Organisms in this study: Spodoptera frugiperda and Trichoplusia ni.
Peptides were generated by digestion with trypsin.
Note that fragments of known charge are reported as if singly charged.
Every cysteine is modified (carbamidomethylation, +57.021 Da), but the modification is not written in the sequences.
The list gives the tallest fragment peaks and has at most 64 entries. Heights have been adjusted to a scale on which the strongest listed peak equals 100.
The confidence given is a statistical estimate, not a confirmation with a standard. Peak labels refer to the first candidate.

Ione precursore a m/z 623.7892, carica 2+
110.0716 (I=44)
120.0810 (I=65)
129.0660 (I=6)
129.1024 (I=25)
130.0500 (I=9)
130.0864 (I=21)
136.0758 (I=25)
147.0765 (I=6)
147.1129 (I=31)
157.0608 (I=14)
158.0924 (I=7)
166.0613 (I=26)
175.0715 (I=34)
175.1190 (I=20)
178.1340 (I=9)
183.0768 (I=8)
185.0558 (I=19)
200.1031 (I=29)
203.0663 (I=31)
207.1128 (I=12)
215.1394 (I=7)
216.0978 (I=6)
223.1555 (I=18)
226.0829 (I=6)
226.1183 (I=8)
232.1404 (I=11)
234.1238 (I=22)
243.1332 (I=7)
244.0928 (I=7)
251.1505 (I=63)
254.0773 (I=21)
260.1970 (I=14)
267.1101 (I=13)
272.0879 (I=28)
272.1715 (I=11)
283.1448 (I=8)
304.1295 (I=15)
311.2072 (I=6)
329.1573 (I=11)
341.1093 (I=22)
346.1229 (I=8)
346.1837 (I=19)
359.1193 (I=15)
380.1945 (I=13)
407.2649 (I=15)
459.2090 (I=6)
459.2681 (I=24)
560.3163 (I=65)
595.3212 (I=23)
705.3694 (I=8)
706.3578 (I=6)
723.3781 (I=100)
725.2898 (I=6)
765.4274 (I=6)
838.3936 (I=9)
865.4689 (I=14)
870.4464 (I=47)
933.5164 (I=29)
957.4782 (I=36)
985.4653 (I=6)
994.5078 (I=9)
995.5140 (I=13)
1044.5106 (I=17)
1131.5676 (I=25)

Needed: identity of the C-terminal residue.
R, arginine.

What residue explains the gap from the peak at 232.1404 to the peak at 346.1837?
With a residue mass of 114.0429, asparagine (N) matches the gap of 114.0433.

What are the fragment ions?
175.12 [y1], 232.14 [y2], 346.18 [y3], 459.27 [y4], 560.32 [y5], 723.38 [y6], 870.45 [y7], 957.48 [y8], 1044.51 [y9], 203.07 [b2], 158.09 [y1-17], 329.16 [y3-17], 705.37 [y6-18], 706.36 [y6-17], 185.06 [b2-18], 272.09 [b3-18], 359.12 [b4-18], 175.07 [a2], 215.14 [internal-TL], 120.08 [immonium F], 136.08 [immonium Y]

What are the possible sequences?
#1 DSSSFYTLNGR	high, 99%

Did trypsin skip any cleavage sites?
Missed cleavages: none.

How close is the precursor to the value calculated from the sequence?
A theoretical m/z of 623.7886 puts the error at +1.0 ppm.